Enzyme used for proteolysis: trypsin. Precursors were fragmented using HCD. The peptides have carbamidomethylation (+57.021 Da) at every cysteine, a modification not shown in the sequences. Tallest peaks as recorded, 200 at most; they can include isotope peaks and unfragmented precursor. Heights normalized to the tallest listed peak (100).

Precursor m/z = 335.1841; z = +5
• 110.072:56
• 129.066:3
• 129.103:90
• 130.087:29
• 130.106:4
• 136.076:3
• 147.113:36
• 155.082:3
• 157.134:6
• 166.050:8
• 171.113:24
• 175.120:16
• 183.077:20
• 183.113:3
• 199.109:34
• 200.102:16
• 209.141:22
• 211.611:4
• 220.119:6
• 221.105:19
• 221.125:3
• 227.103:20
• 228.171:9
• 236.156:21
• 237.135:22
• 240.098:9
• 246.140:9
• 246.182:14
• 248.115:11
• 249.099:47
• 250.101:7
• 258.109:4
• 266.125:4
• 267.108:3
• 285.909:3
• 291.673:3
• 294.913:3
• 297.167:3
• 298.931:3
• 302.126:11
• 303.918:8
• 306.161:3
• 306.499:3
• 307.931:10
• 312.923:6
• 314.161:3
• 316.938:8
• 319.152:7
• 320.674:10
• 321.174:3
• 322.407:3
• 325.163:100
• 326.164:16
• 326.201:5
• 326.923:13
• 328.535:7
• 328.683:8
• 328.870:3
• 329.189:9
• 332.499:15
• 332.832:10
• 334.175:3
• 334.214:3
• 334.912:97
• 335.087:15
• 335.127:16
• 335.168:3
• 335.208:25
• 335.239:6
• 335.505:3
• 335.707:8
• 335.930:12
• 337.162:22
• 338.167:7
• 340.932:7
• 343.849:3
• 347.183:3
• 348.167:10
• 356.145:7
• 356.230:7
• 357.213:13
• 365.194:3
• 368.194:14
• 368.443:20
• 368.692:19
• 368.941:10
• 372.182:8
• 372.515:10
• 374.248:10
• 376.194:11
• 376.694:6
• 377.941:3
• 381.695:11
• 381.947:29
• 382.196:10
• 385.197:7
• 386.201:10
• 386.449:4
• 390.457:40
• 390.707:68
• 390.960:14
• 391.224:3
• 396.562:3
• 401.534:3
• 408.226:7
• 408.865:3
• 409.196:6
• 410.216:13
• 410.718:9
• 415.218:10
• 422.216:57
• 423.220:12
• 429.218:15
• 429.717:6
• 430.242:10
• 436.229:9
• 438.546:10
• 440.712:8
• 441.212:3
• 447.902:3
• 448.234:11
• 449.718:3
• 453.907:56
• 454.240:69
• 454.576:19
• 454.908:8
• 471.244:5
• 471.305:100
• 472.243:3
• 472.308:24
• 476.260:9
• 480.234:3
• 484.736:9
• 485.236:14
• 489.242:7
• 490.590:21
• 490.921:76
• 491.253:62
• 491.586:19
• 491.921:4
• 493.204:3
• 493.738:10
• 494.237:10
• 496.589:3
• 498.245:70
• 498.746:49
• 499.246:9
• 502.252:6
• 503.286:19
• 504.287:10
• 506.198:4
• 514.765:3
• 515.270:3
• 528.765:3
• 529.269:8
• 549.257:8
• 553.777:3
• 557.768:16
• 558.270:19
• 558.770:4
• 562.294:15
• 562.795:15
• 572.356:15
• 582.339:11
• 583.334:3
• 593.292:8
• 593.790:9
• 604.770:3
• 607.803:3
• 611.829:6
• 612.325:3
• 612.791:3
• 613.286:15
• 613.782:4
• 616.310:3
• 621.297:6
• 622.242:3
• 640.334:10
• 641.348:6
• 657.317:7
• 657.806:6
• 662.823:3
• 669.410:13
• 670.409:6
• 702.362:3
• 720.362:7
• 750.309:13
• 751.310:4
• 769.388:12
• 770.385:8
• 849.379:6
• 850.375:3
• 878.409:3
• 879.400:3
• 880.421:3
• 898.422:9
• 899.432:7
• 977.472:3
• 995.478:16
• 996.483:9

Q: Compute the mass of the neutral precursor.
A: 1670.884 Da, i.e. (m/z − 1.00728) × 5.

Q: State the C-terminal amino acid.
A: Lysine (K).

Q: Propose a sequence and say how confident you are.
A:
#1 LAQHVKPEEHEQVK, 99%

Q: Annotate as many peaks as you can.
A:
147.113: y1
246.182: y2
374.248: y3
503.286: y4
640.334: y5
320.674: y5 2+
769.388: y6
385.197: y6 2+
898.422: y7
449.718: y7 2+
995.478: y8
498.245: y8 2+
332.499: y8 3+
562.294: y9 2+
611.829: y10 2+
408.226: y10 3+
453.907: y11 3+
496.589: y12 3+
129.103: y1-H2O
130.087: y1-NH3
228.171: y2-H2O
356.230: y3-H2O
357.213: y3-NH3
376.194: y6-H2O 2+
880.421: y7-H2O
440.712: y7-H2O 2+
977.472: y8-H2O
489.242: y8-H2O 2+
553.777: y9-NH3 2+
157.134: a2
337.162: int. AQH
356.145: int. PEE
365.194: int. QHV
436.229: int. AQHV
493.204: int. PEEH
494.237: int. HEQV
750.309: int. PEEHEQ
110.072: H immonium
130.106: y1-H2O isotope
321.174: y5 2+ isotope
332.832: y8 3+ isotope
338.167: int. AQH isotope
376.694: y6-H2O 2+ isotope
441.212: y7-H2O 2+ isotope
454.240: y11 3+ isotope
454.576: y11 3+ 2nd isotope
454.908: y11 3+ 3rd isotope
498.746: y8 2+ isotope
499.246: y8 2+ 2nd isotope
504.287: y4 isotope
562.795: y9 2+ isotope
612.325: y10 2+ isotope
751.310: int. PEEHEQ isotope
770.385: y6 isotope
899.432: y7 isotope
996.483: y8 isotope